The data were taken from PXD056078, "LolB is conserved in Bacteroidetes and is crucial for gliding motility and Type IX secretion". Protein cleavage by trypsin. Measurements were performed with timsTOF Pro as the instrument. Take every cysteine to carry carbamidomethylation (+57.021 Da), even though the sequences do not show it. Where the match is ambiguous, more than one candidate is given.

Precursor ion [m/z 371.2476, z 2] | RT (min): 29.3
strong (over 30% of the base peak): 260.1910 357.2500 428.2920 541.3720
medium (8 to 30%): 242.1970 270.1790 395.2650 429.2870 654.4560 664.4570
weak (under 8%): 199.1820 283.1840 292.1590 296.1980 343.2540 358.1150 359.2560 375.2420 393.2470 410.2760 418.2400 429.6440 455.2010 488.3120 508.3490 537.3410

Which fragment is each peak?
357.2500 (y3+ +PIK); 428.2920 (y4+ +A); 541.3720 (y5+ +I); 654.4560 (y6+ +L); 410.2760 (y4-H2O+); 296.1980 (b3-H2O+); 395.2650 (internal LIAP)

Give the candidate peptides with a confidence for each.
#1 SLIAPIK	highly likely, 95%

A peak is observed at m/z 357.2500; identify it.
mz=357.2500; ion=y3+; description=the last 3 residues (PIK), charge 1+

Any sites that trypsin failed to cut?
Missed sites: 0.

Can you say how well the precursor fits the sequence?
The calculated value is m/z 371.2471, and the resulting error is +1.4 ppm.